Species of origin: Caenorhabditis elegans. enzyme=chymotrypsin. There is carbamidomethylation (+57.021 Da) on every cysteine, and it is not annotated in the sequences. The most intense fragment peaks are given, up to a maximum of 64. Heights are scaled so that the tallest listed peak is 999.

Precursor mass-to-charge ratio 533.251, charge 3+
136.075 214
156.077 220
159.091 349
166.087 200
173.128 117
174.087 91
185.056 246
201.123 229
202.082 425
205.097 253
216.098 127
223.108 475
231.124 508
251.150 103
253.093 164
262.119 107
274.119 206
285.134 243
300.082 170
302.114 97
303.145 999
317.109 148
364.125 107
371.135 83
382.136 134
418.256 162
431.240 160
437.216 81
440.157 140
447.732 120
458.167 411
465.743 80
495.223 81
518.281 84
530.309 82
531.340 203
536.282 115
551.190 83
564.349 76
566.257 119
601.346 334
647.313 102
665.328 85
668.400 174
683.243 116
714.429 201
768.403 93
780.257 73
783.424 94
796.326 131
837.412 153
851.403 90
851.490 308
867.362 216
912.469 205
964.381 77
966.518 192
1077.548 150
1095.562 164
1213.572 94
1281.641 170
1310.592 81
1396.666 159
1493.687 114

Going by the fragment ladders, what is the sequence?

The precursor sits at m/z 533.251 with charge 3+, so the neutral mass is 1596.731 Da.

Here is the y series, read from the C-terminus and starting from water plus a proton (19.018):
y1 166.087: +147.069 = F
y2 303.145: +137.058 = H
y3 431.240: +128.095 = K
y4 530.309: +99.069 = V
y5 601.346: +71.037 = A
y6 714.429: +113.083 = L/I
y7 851.490: +137.061 = H
y8 966.518: +115.028 = D
y9 1095.562: +129.044 = E
y10 1281.641: +186.079 = W
y11 1396.666: +115.025 = D
What remains between the final y ion and the whole peptide (MH+)? 201.07 = a mass that would fit N + S

b ladder, starting at 1.007 for a proton, read from the N-terminus:
b2 202.082: +201.075 = a mass that would fit N + S
b3 317.109: +115.027 = D

These steps get as far as [201.075]DWEDHLAVKHF, leaving the gaps open. I and L are not distinguished.

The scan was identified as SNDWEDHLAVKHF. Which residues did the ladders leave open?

The gap of 201.075 is SN, calculated 201.075.
Its calculated mass is 1596.732 Da, and the precursor gives 1596.731.

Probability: 0.99
Fragment matches: 166.09 -> y1 +F | 303.15 -> y2 +H | 431.24 -> y3 +K | 530.31 -> y4 +V | 601.35 -> y5 +A | 714.43 -> y6 +L | 851.49 -> y7 +H | 966.52 -> y8 +D | 1095.56 -> y9 +E | 1281.64 -> y10 +W | 1396.67 -> y11 +D | 202.08 -> b2 +SN | 317.11 -> b3 +D | 285.13 -> y2-H2O | 1077.55 -> y9-H2O | 1493.69 -> y12-NH3 | 185.06 -> b2-NH3 | 300.08 -> b3-NH3 | 174.09 -> a2 | 251.15 -> int HL | 253.09 -> int DH | 274.12 -> int DW-CO | 302.11 -> int DW | 364.13 -> int EDH-H2O | 382.14 -> int EDH | 437.22 -> int DHLA | 495.22 -> int EDHL | 159.09 -> Imm-W